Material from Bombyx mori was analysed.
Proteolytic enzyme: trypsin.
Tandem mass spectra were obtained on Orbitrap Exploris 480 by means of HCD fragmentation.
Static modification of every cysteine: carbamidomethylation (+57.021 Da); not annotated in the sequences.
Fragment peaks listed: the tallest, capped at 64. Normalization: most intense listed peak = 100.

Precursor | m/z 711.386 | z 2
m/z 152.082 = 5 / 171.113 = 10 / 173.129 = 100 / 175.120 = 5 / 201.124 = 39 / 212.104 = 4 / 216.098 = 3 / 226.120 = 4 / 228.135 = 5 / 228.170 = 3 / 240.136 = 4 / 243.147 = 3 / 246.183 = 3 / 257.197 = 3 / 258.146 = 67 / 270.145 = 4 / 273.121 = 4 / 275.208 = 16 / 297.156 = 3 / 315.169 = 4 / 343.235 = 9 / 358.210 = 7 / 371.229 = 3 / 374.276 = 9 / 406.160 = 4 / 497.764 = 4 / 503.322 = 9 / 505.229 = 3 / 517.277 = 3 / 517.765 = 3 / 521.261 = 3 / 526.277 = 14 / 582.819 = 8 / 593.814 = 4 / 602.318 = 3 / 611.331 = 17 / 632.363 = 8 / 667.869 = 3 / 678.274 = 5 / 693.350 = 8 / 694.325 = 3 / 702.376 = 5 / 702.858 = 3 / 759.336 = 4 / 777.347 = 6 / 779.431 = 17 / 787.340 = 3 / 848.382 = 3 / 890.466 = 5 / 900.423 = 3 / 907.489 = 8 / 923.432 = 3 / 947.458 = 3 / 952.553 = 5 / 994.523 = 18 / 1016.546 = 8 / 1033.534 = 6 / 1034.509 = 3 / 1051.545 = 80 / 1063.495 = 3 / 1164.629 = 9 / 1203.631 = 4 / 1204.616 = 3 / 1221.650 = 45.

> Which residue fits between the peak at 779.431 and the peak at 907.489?
The two peaks differ by 128.058; this matches glutamine (Q), residue mass 128.059.

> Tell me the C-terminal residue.
Lysine, symbol K.

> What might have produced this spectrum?
SLGLGSQFEEVKK
How sure: 0.99
Could also be: none

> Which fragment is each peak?
173.129 a(2) | 1051.545 y(9) | 258.146 b(3) | 1221.650 y(11) | 201.124 b(2) | 994.523 y(8) | 779.431 y(6) | 611.331 y(11)++ | 275.208 y(2) | 526.277 y(9)++ | 171.113 internal LG | 1164.629 y(10) | 503.322 y(4) | 343.235 a(4) | 374.276 y(3) | 632.363 y(5) | 582.819 y(10)++ | 907.489 y(7) | 1033.534 y(9)-H2O | 702.376 p-H2O++ | 890.466 y(7)-NH3 | 228.135 internal GLG | 497.764 y(8)++ | 406.160 internal FEE | 315.169 internal GLGS | 240.136 b(3)-H2O | 273.121 internal GSQ | 1203.631 y(11)-H2O | 228.170 internal VK | 371.229 b(4) | 1204.616 y(11)-NH3 | 216.098 internal SQ | 667.869 y(12)++ | 1034.509 y(9)-NH3 | 517.765 y(9)-NH3++ | 602.318 y(11)-H2O++ | 505.229 internal FEEV | 257.197 y(2)-H2O

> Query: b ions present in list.
b2, b3 and b4.